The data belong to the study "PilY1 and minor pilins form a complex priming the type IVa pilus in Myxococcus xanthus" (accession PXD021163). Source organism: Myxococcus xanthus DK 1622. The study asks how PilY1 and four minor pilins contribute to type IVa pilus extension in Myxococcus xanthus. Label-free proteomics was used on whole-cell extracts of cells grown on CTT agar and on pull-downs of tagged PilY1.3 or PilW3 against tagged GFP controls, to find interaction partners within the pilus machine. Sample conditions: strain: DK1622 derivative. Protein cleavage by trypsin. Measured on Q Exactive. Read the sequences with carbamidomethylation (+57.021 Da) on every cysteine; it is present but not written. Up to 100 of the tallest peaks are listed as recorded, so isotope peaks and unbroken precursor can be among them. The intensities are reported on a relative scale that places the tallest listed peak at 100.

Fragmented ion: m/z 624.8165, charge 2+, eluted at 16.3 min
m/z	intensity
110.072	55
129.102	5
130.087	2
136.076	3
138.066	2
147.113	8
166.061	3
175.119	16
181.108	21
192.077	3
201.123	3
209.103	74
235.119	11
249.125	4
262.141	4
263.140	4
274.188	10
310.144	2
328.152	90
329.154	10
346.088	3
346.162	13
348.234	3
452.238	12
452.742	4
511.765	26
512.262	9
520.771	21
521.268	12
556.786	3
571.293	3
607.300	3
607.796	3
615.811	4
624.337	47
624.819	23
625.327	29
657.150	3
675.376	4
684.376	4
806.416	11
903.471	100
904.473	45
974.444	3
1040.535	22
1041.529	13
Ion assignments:
- y(1), 175.119
- y(6), 675.376
- y(7), 806.416
- y(8), 903.471
- y(8)^2+, 452.238
- y(9), 1040.535
- y(9)^2+, 520.771
- b(2), 209.103
- b(3), 346.162
- y(9)-H2O^2+, 511.765
- b(3)-H2O, 328.152
- a(2), 181.108
- parent-H2O^2+, 615.811
- parent^2+, 624.819
- int SL, 201.123
- int HP, 235.119
- imm H, 110.072
- b(3)-H2O iso1, 329.154
- y(8)^2+ iso1, 452.742
- y(9)-H2O^2+ iso1, 512.262
- y(9)^2+ iso1, 521.268
- parent^2+ iso1, 625.327
- y(8) iso1, 904.473
- y(9) iso1, 1041.529
Candidate: HAHPMNVSSLR
Confidence: 99%
Mods: none | Mass error: -0.7 ppm | Bonds covered: 5 of 10 | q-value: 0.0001 | From protein: Uncharacterized protein (MXAN_4413, Q1D439) | Residues: 78-88 | Protein's organism: Myxococcus xanthus | Measured neutral mass: 1247.618 Da